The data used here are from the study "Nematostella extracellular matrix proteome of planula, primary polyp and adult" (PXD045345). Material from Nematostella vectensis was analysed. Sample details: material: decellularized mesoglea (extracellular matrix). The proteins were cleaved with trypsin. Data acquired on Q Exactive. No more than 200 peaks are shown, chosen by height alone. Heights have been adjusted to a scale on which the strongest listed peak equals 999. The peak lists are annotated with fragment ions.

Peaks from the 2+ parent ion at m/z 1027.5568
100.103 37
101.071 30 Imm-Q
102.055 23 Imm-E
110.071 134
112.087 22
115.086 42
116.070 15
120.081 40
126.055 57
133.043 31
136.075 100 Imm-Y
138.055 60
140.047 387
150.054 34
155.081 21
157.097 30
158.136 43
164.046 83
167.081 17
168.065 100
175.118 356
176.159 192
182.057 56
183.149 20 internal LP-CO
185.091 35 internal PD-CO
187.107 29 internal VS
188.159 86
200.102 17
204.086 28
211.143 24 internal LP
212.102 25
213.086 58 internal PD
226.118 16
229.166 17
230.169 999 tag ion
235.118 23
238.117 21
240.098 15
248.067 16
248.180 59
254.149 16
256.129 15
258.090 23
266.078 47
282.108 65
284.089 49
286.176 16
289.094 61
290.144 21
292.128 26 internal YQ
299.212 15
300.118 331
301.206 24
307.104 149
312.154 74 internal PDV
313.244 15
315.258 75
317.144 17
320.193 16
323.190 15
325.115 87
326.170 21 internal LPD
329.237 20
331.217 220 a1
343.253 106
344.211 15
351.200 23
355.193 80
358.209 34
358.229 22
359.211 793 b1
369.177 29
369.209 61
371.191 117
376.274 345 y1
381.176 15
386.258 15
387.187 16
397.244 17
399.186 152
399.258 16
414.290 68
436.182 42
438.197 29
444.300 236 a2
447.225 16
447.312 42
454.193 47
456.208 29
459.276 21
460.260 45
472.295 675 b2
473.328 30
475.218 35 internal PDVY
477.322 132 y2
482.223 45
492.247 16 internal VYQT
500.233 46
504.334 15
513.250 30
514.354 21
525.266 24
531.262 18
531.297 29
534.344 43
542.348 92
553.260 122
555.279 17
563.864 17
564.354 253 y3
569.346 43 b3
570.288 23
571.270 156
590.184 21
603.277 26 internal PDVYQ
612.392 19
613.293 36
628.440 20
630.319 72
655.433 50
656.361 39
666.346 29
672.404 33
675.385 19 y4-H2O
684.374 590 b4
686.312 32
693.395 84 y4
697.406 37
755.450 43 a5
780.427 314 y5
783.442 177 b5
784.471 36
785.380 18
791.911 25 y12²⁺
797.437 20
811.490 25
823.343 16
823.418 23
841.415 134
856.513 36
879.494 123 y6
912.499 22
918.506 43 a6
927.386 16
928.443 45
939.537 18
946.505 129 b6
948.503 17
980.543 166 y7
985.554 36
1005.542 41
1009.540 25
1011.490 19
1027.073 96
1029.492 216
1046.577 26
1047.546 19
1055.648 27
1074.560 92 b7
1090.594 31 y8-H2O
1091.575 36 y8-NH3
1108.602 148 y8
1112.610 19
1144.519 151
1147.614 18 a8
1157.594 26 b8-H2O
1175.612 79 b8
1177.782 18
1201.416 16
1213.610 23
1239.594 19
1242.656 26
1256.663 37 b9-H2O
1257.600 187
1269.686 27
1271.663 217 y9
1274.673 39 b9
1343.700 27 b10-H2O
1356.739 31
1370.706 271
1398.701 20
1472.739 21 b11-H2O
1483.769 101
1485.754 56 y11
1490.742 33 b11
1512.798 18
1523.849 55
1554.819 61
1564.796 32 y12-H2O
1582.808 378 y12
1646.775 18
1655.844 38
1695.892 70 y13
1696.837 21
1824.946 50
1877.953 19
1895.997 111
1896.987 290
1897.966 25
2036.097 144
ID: (+229.16)-ELPDVYQTVSESTK(+229.16)
Match probability: 99%
Could also be: -
Theoretical neutral mass: 2053.0985 Da | Matched intensity: 48% | Cleavages seen: 13 of 13 | Protein match: CDK5 regulatory subunit-associated protein 3 (NEMVEDRAFT_v1g165217, A7S1A2) | Position in protein: 192-205 | Species: Nematostella vectensis | Precursor neutral mass: 2053.099 Da | Residues the ladder does not order: none